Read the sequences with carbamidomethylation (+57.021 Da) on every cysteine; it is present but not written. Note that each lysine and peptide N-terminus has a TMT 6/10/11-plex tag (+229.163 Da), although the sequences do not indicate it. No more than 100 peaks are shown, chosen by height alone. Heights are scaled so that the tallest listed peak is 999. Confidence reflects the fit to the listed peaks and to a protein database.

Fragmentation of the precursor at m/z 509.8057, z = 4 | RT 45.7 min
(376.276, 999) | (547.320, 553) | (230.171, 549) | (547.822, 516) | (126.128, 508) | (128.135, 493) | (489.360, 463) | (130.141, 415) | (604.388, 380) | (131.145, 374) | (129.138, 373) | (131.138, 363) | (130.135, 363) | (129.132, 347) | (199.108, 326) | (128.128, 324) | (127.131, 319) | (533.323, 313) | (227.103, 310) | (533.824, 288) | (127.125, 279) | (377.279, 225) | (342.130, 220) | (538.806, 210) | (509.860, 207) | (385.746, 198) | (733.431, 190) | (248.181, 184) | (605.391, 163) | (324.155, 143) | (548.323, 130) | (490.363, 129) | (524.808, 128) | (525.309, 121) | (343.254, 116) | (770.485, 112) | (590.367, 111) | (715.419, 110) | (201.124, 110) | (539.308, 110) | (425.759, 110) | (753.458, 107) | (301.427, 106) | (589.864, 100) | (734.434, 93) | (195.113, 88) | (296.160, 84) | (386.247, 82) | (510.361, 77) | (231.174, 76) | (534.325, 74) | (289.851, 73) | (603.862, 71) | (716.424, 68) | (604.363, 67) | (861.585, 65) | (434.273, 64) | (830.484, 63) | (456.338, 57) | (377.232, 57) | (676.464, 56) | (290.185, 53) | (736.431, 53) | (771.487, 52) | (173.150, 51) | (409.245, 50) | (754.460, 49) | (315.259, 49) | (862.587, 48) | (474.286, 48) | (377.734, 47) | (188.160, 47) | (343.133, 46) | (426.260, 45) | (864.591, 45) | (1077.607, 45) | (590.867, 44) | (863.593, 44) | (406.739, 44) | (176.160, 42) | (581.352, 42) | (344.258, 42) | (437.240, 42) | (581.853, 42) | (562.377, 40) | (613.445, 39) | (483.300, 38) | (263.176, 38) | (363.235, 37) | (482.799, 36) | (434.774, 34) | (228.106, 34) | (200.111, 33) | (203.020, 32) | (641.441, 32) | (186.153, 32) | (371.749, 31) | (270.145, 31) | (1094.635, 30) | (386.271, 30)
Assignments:
y1: 376.28
b7^2: 547.32
tag ion: 230.17
b7^2+i: 547.82
reporter: 126.13
reporter: 128.14
y2: 489.36
reporter: 130.14
y3: 604.39
reporter: 131.15
reporter: 129.14
reporter: 131.14
reporter: 130.14
reporter: 129.13
internal-EP-CO: 199.11
reporter: 128.13
reporter: 127.13
internal-EP: 227.10
reporter: 127.13
y1+i: 377.28
internal-PED: 342.13
b7-NH3^2: 538.81
b4^2: 385.75
y4: 733.43
y3+i: 605.39
internal-EPP: 324.16
b7^2+2i: 548.32
y2+i: 490.36
b4: 770.49
y4-H2O: 715.42
b7-NH3^2+i: 539.31
b5-NH3^2: 425.76
b4-NH3: 753.46
y4+i: 734.43
internal-PP: 195.11
b4^2+i: 386.25
tag ion+i: 231.17
b5^3: 289.85
b8^2: 603.86
y4-H2O+i: 716.42
b8^2+i: 604.36
b5^2: 434.27
y5: 830.48
b4-NH3^2: 377.23
b5^3+i: 290.19
b4+i: 771.49
b4-NH3+i: 754.46
b6-NH3^2: 474.29
b4-NH3^2+i: 377.73
internal-PED+i: 343.13
b5-NH3^2+i: 426.26
y5-H2O^2: 406.74
internal-PPEL: 437.24
a3: 613.45
b6^2+i: 483.30
b2-NH3^2: 263.18
b6^2: 482.80
b5^2+i: 434.77
internal-EP+i: 228.11
internal-EP-CO+i: 200.11
b3: 641.44
b1: 386.27
Proposed sequence: RRVEPPELPEDLK
ID confidence: near certain
Modifications: only the fixed ones; Formula: C85[13C]8H156N22[15N]2O26; Theoretical neutral mass: 2035.1832 Da; Explained intensity: 80%; Bonds covered: 11 of 12; Source protein: Protein THEM6 (Them6, Q80ZW2); Protein's organism: Mus musculus; Order not fixed by the main ion series: R2-V3

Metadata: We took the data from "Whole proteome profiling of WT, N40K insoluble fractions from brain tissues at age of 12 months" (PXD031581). Sample organism: Mus musculus. The sample: run type: fraction series; material: hippocampus; time: 12 months of age; extract: RIPA-insoluble fraction (8 M urea, 2% SDS); tmt mix: wild type and N40K transgenic; fraction: 34. The protein sample was treated with trypsin for digestion. Fragmentation by HCD; spectra measured on Q Exactive HF.